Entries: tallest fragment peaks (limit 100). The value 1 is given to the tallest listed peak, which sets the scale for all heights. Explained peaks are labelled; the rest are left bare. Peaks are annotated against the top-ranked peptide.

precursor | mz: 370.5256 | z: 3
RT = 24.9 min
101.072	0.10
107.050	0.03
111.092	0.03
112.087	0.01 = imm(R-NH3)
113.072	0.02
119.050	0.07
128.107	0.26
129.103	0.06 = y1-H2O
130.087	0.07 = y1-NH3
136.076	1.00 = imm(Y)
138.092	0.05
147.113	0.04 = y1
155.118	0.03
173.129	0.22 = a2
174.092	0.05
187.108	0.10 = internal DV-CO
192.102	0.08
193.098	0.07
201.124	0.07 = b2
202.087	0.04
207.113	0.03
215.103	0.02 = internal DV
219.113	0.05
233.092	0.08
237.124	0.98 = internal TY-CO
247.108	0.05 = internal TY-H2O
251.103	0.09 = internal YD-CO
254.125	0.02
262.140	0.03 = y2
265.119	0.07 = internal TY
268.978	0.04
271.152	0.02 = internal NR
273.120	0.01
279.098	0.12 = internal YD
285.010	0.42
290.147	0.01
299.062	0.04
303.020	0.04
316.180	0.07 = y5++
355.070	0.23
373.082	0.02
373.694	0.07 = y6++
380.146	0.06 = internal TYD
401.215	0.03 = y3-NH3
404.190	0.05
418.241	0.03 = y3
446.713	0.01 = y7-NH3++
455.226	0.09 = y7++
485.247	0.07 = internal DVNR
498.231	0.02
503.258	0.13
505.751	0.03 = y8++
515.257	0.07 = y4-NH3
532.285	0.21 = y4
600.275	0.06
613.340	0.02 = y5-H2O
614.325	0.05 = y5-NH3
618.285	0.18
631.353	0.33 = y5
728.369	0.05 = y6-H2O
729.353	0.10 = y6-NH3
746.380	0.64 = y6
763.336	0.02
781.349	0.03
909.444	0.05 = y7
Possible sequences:
1. VTYDVNRDK (90%)
Modified residues: none; Theoretical neutral mass: 1108.5513 Da; Precursor error: +3.3 ppm

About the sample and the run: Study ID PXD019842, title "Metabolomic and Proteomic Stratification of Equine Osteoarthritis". The specimen is from Equus caballus. Experimental condition: material: synovial fluid; extract: ProteoMiner depleted. The proteins underwent trypsin digestion. Instrument: Q Exactive.